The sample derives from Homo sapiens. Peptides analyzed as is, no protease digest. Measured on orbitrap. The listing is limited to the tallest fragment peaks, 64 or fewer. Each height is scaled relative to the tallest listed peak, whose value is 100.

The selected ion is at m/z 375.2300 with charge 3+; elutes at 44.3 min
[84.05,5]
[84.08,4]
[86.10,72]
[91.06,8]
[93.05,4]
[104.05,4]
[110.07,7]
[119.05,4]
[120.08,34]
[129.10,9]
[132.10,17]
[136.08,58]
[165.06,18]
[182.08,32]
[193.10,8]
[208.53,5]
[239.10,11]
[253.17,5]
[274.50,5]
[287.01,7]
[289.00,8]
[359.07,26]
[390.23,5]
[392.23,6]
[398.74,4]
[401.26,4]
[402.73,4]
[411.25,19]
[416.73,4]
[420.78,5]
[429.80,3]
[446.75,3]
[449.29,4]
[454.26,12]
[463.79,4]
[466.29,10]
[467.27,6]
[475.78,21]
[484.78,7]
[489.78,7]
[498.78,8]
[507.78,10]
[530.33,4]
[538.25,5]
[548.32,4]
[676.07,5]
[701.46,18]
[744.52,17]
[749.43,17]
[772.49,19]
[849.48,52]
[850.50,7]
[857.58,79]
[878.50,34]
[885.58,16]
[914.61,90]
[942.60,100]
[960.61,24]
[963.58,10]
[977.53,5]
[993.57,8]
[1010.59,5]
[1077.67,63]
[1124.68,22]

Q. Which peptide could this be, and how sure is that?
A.
* IRFKRAIGY (confidence 99%)

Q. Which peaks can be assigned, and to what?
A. y1 +Y 182.08 | y2 +G 239.10 | y8 1010.59 | b5 701.46 | b6 +A 772.49 | b7 +I 885.58 | b8 +G 942.60 | y8-17 993.57 | b2-17 253.17 | a7 857.58 | a8 914.61 | imm(K-17) 84.08 | imm(L/I) 86.10 | imm(F) 120.08 | imm(Y) 136.08

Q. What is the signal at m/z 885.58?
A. m/z 885.58, ion b7, the first 7 residues (IRFKRAI), charge 1+.

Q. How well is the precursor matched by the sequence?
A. m/z calculated: 375.2293. Resulting error: +1.8 ppm.

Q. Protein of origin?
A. Constitutive coactivator of PPAR-gamma-like protein 1 (FAM120A, Q9NZB2), residues 319 to 327.